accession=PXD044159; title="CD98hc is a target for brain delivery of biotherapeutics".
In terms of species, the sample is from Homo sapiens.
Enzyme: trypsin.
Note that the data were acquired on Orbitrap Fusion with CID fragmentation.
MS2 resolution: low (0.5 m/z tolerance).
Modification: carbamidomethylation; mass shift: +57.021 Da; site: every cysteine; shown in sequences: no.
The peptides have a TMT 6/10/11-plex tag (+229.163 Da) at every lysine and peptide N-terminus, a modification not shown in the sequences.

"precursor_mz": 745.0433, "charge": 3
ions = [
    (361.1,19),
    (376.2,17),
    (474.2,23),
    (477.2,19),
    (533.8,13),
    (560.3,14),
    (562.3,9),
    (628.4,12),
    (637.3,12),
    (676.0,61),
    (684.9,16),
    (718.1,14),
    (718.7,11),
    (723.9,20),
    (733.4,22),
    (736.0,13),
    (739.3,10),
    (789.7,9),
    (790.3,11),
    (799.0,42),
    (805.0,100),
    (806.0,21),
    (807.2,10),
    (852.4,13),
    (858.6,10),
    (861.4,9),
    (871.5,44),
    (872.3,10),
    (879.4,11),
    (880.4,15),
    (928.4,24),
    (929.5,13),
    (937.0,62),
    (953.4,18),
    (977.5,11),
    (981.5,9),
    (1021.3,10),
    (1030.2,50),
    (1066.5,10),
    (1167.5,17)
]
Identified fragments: {"y2": 361.1, "y3": 474.2, "y4": 637.3, "y6": 852.4, "y7": 981.5, "y9": 1167.5, "b6": 953.4, "b7": 1066.5, "b8²⁺": 562.3, "b12²⁺": 799.0, "b13²⁺": 880.4, "b14²⁺": 937.0, "b15²⁺": 1030.2, "b13-H2O²⁺": 871.5}
Candidate sequences:
1) VLYSNM[Oxidation]LGEENTYLWR: 0.90
Formula: C98[13C]4H154N23[15N]O30S
Monoisotopic mass: 2232.1088 Da
Intensity explained: 41%
Protein: Solute carrier family 25 member 3 (SLC25A3, Q00325)
Precursor neutral mass: 2232.108 Da
Residues whose order the peaks leave open: V1-M6, N11-T12